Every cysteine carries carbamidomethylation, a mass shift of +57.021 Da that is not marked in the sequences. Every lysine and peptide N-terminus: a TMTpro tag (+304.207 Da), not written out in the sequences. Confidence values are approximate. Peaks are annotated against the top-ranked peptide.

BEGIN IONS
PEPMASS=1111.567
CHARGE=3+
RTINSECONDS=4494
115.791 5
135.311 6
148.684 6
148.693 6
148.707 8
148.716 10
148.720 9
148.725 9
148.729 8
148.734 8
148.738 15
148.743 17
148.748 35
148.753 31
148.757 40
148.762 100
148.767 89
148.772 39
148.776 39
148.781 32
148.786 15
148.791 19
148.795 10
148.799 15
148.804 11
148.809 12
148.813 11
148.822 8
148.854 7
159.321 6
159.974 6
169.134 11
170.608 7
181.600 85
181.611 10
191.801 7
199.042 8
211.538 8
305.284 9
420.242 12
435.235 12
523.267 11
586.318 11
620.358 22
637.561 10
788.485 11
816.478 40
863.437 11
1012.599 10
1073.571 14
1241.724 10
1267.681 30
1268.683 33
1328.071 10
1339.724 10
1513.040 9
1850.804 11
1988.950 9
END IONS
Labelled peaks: y3 at 435.24, y7 at 863.44, y9 at 1073.57, y11 at 1267.68, b1 at 420.24, b3 at 620.36, b5 at 816.48, b7 at 1012.60, a5 at 788.49, y11 isotope at 1268.68
Peptide: N[Deamidated]SLPVPVLETYNSCDAPPPLNNLSPYR (high)
Monoisotopic mass: 3331.6719 Da
Share of listed intensity explained: 18%
Bond coverage: 8 of 26
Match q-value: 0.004
Protein: Actin-binding protein WASF2 (Wasf2, Q8BH43)
Taxon: Mus musculus
Neutral mass: 3331.679 Da
Stretches of unproven order: S2-L3, P4-V5, P6-V7, L8-A16, P19-L20, N21-S24, P25-R27

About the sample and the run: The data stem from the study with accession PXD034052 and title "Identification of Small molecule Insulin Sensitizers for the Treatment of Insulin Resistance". Biological source: Mus musculus. Sample details: multiplex: pooled TMTpro-16plex channels of mixed experimental conditions. Proteins were digested with trypsin. Recorded with HCD fragmentation (instrument: Orbitrap Eclipse).